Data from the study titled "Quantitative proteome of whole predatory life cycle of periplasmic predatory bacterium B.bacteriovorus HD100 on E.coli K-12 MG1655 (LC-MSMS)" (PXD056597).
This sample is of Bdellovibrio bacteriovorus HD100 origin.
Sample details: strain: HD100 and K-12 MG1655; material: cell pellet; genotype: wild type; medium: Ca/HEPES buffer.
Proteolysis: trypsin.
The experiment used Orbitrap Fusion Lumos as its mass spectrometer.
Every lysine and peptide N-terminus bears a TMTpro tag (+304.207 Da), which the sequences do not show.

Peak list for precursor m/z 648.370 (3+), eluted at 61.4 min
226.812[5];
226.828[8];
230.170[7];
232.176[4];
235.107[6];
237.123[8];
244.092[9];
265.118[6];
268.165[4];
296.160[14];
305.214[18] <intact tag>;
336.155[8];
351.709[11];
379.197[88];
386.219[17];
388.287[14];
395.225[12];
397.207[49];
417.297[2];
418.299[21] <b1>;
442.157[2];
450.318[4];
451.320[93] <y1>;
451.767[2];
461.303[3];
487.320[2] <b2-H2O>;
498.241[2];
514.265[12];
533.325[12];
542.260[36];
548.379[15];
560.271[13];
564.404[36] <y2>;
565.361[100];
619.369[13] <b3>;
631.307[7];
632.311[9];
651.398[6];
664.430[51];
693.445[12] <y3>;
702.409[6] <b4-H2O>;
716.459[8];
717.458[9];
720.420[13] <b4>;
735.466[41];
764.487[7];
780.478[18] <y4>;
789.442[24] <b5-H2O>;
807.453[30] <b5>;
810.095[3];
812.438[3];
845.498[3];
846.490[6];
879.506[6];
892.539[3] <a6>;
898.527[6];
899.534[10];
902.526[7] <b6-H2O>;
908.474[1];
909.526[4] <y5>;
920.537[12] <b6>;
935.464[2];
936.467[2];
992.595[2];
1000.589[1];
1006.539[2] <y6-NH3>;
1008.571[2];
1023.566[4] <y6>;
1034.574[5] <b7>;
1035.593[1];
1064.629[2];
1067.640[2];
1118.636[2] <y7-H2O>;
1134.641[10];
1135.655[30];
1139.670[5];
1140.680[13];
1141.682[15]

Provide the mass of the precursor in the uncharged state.
1942.088 Da, from (m/z − 1.00728) × 3.

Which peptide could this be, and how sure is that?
{"ISNTSLNESELK": "99%"}

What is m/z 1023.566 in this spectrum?
m/z 1023.566 is labelled y6, which refers to the last 6 residues (NESELK), charge 1+.

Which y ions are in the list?
y1, y2, y3, y4, y5 and y6.

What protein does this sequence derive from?
Pyruvate dehydrogenase E1 component (ace, Q6MQR6), residues 466 to 477.